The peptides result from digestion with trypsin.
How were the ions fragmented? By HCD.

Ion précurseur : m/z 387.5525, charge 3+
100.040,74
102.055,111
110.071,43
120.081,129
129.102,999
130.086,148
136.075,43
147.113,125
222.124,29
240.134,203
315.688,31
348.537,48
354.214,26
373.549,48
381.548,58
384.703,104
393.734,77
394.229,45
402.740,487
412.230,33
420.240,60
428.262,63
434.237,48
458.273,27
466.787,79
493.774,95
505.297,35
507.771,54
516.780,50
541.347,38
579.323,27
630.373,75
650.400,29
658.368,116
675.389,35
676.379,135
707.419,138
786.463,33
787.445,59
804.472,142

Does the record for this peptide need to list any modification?
Yes. Present: acetylation on the N-terminus.

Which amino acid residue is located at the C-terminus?
K = lysine.

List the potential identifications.
(ac)-GEKPGTRVFK (prob. 99%)

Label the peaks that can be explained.
100.040 b1 | 102.055 immonium E | 120.081 immonium F | 129.102 y1-H2O | 130.086 y1-NH3 | 147.113 y1 | 354.214 y6^2+ | 381.548 precursor-H2O^3+ | 384.703 b7^2+ | 393.734 y7-H2O^2+ | 394.229 y7-NH3^2+ | 402.740 y7^2+ | 412.230 internal-PGTR | 434.237 b8^2+ | 458.273 y8-NH3^2+ | 466.787 y8^2+ | 507.771 b9^2+ | 650.400 y5 | 658.368 internal-PGTRVF | 707.419 y6 | 786.463 y7-H2O | 787.445 y7-NH3 | 804.472 y7

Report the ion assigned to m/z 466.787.
The signal at m/z 466.787 corresponds to y8^2+, namely the last 8 residues (KPGTRVFK), charge 2+.